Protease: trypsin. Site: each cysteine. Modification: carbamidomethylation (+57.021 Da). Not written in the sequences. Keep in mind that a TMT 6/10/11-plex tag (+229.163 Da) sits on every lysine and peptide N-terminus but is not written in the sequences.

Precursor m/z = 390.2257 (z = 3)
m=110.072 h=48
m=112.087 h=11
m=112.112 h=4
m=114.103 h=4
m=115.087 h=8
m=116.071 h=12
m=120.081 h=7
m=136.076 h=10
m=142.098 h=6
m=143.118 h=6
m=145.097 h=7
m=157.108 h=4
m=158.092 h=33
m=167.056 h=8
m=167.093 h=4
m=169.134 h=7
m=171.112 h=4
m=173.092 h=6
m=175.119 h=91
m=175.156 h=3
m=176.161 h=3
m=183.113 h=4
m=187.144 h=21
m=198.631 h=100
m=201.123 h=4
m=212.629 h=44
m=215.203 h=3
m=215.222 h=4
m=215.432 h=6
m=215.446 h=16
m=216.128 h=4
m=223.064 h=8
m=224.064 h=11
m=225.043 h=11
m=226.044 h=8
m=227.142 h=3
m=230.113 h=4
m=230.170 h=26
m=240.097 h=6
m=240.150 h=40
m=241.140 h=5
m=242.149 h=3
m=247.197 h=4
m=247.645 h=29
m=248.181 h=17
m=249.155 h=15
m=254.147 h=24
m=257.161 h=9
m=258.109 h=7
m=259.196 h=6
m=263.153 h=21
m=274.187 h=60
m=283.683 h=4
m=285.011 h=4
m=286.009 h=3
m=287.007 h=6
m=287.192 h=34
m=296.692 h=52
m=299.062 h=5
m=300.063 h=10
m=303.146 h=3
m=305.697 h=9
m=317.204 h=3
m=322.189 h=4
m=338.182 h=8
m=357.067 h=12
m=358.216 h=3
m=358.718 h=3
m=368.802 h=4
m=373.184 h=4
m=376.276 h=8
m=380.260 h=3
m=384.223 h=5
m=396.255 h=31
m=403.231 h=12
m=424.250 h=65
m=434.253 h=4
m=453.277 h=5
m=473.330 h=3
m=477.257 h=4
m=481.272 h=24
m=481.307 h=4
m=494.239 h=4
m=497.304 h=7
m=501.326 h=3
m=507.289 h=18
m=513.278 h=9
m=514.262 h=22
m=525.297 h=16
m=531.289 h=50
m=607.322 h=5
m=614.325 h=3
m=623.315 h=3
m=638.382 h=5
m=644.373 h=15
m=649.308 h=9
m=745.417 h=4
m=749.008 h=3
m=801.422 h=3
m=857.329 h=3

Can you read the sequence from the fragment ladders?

The 3+ precursor at m/z 390.2257 corresponds to a neutral mass of 1167.655 Da.

Reading from the C-terminal end, the y series starts at water plus a proton (19.018):
y1 175.119: +156.101 = R
y2 274.187: +99.068 = V
y3 403.231: +129.044 = E
y4 531.289: +128.058 = Q
y5 644.373: +113.084 = L/I
y6 745.417: +101.044 = T
The last y ion falls 423.25 short of MH+, which corresponds to possibly G + H, after taking off the terminal +229.16

From the N-terminus, the b series, with one proton (1.007) as its origin:
b1 287.192: +286.185 = G with the terminal +229.16
b2 424.250: +137.058 = H
b3 525.297: +101.047 = T
b4 638.382: +113.085 = L/I

The peptide comes out as GHTIQEVR, calculated mass 1167.656 Da. The ladders do not distinguish L from I.

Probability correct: 0.99
Fragment matches:
110.072 → imm(H)
112.087 → imm(R-NH3)
157.108 → y1-H2O
158.092 → y1-NH3
175.119 → y1
212.629 → b2^2
230.113 → internal-QE-CO
230.170 → intact tag
240.097 → internal-QE-H2O
242.149 → internal-IQ
254.147 → b3-H2O^2
257.161 → y2-NH3
258.109 → internal-QE
259.196 → a1
263.153 → b3^2
274.187 → y2
287.192 → b1
384.223 → parent-H2O^3
396.255 → a2
403.231 → y3
424.250 → b2
497.304 → a3
507.289 → b3-H2O
513.278 → y4-H2O
514.262 → y4-NH3
525.297 → b3
531.289 → y4
638.382 → b4
644.373 → y5
745.417 → y6